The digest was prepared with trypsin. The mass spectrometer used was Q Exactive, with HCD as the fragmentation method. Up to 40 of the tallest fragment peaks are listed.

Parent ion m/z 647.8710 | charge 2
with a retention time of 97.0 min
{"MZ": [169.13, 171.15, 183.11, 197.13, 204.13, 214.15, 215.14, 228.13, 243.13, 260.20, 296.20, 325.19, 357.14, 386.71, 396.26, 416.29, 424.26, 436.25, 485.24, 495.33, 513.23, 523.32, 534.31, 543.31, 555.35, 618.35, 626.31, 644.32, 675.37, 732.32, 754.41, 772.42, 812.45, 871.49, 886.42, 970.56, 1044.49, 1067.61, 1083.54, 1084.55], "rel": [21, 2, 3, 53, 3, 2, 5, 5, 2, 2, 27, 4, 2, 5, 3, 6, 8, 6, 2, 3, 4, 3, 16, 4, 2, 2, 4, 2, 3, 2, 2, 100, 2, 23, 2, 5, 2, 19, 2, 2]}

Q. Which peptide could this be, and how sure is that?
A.
1) AGVPVVPGSDGVLK	99%

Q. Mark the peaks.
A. 169.13 VP-CO internal, 197.13 VP internal, 228.13 b3, 260.20 y2, 296.20 VPV internal, 325.19 b4, 357.14 PGSD internal, 386.71 y8^2+, 396.26 a5, 416.29 y4, 424.26 b5, 436.25 y9^2+, 495.33 a6, 513.23 PGSDGV internal, 523.32 b6, 534.31 y11^2+, 618.35 y6, 675.37 y7, 754.41 y8-H2O, 772.42 y8, 871.49 y9, 970.56 y10, 1067.61 y11

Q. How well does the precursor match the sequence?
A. We calculate m/z 647.8719, so the error is -1.4 ppm.